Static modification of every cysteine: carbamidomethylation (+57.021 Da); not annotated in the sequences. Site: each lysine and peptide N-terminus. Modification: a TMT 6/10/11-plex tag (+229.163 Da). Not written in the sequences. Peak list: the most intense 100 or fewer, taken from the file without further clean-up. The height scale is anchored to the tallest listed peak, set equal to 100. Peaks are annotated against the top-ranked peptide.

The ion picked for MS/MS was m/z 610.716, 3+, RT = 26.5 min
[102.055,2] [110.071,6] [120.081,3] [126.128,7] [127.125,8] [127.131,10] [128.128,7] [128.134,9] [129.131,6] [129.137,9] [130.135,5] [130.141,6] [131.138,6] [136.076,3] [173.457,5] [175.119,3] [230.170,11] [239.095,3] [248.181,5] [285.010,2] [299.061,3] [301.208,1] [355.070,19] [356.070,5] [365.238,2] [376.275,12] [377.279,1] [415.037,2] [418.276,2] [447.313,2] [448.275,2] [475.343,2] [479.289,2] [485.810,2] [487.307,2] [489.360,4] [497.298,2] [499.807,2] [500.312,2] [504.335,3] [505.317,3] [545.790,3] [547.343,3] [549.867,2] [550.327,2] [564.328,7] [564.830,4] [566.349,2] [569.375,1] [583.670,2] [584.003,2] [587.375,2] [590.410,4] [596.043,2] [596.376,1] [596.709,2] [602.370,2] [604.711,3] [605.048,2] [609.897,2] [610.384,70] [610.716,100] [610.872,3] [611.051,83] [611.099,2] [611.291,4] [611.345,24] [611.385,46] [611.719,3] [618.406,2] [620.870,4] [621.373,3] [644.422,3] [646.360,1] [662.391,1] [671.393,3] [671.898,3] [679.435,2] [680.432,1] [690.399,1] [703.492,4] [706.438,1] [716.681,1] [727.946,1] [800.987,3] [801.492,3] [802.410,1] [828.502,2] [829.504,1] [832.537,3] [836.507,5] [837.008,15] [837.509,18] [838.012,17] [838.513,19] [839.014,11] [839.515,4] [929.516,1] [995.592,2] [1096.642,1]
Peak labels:
ion	m/z
y1	376.275
y2	489.360
y3	590.410
y4	703.492
y5	832.537
y6	995.592
y7	1096.642
b3++	418.276
b4++	499.807
b5++	564.328
b6++	620.870
b7++	671.393
b7-H2O++	662.391
parent-H2O+++	604.711
parent+++	610.716
Imm-E	102.055
Imm-F	120.081
Imm-Y	136.076
intact tag	230.170
reporter	126.128
reporter	127.125
reporter	127.131
reporter	128.128
reporter	128.134
reporter	129.131
reporter	129.137
reporter	130.135
reporter	130.141
reporter	131.138
y1 M+1	377.279
b4++ M+1	500.312
b5++ M+1	564.830
parent-H2O+++ M+1	605.048
parent+++ M+1	611.051
b6++ M+1	621.373
b7++ M+1	671.898
Proposed peptide: FKTYELTLK (almost certain, 99%)
Modifications: only the fixed ones | Chemical formula: C79[13C]12H147N14[15N]3O21 | Share of listed intensity explained: 48% | Bonds covered: 7 of 8 | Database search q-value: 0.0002 | Protein match: Hydrocephalus-inducing protein homolog (HYDIN, Q4G0P3) | Species: Homo sapiens | Measured neutral mass: 1829.126 Da

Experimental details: Source species: Homo sapiens. Conditions of this sample: material: sperm from semen; clinical group: normal. Proteolysis: trypsin. Fragmentation was carried out by HCD, with Orbitrap Fusion as the instrument.